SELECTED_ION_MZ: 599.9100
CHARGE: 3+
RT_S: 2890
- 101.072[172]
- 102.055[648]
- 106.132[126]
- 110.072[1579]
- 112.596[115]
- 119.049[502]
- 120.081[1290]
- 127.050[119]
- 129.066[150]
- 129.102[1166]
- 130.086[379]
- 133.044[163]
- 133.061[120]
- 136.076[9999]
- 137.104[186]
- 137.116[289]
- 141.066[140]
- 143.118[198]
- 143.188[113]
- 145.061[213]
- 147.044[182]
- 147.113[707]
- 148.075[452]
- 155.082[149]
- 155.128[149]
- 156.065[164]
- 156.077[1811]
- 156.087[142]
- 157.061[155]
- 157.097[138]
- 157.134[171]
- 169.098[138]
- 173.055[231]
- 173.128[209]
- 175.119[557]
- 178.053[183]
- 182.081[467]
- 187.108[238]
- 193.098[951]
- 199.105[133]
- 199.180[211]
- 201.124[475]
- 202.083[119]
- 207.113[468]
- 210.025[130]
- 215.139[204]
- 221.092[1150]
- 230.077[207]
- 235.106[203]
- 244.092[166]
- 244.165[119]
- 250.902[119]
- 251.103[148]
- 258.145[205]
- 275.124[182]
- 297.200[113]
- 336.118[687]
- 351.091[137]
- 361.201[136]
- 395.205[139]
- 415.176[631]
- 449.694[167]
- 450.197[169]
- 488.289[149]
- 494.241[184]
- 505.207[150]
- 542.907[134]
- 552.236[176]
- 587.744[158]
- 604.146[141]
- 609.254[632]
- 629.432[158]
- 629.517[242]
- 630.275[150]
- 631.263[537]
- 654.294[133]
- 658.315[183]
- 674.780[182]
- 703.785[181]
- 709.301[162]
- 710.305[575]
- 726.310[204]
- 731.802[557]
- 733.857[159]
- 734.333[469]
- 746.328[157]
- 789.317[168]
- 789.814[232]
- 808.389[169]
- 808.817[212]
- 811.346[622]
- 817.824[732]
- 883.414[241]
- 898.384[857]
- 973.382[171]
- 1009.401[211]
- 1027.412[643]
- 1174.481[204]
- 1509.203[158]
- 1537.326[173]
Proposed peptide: YGDGGSSFQ[Deamidated]STTGHC[Carbamidomethyl]VH 0.99
Elemental formula: C74H104N22O29S | Mass error: +1.2 ppm | Intensity explained: 65% | Backbone bonds with an ion: 14 of 16 | Protein match: Heterogeneous nuclear ribonucleoprotein H2 (HNRNPH2, P55795) | Position in protein: 276-292 | Species: Homo sapiens | Neutral mass: 1796.708 Da
Fragment ions: 110.072 = imm H; 120.081 = imm F; 127.050 = int. GS-H2O; 133.044 = imm C(cam); 136.076 = imm Y; 145.061 = int. GS; 156.077 = y1; 173.055 = int. GD; 193.098 = a2; 202.083 = int. GGS; 207.113 = int. SF-CO; 221.092 = b2; 230.077 = int. GDG; 235.106 = int. SF; 336.118 = b3; 415.176 = y3; 449.694 = y8++; 450.197 = y8++ iso1; 505.207 = y9-H2O++; 552.236 = y4; 587.744 = y10++; 609.254 = y5; 631.263 = y11++; 674.780 = y12++; 710.305 = y6; 731.802 = y14++; 789.317 = y15++; 789.814 = y15++ iso1; 808.817 = y16-H2O++; 811.346 = y7; 817.824 = y16++; 898.384 = y8; 1009.401 = y9-H2O; 1027.412 = y9; 1174.481 = y10

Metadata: The sample comes from Homo sapiens. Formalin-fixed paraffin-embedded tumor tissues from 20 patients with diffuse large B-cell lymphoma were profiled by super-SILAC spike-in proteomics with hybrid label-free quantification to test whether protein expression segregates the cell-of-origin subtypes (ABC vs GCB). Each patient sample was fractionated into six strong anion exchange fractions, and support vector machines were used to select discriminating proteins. Sample details: material: formalin-fixed paraffin-embedded tumor tissue; clinical group: diffuse large B-cell lymphoma; mixed: patient tumor and super-SILAC cell line standard; extract: tryptic peptides, strong anion exchange fractionation. These are HCD spectra.